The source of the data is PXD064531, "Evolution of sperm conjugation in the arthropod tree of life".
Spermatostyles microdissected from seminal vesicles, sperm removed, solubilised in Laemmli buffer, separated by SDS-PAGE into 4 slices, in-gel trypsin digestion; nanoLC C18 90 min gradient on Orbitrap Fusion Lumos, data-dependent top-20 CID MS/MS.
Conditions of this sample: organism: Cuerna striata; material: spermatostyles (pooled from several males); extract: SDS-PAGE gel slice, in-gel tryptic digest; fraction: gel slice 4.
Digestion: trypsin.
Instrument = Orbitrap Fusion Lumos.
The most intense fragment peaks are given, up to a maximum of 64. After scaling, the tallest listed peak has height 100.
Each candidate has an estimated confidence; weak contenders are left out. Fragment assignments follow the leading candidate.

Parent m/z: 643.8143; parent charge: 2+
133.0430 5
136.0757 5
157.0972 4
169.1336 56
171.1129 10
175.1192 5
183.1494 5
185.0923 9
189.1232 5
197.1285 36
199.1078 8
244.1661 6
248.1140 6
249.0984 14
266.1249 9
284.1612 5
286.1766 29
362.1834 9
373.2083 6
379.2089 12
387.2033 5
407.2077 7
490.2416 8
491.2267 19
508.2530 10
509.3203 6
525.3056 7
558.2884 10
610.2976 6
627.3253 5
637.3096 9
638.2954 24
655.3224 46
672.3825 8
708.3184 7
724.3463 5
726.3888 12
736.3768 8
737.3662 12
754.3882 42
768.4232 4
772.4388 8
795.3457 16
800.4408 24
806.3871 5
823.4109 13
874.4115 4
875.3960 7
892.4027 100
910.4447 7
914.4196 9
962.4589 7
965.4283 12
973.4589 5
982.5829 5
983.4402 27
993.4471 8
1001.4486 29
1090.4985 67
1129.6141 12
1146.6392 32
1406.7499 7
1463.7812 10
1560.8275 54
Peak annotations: a2 = 169.1336, y1 = 175.1192, b2 = 197.1285, y3 = 407.2077, y5 = 708.3184, y6 = 795.3457, y7 = 892.4027, y8 = 993.4471, y9 = 1090.4985
Candidates: {"PVPTPSWDTMR": "confident, 99%"}
Theoretical neutral mass: 1285.6125 Da | Precursor mass error: +1.2 ppm | Specificity: one end was not made by the enzyme | Order not fixed by the main ion series: P1-V2, W7-D8, T9-M10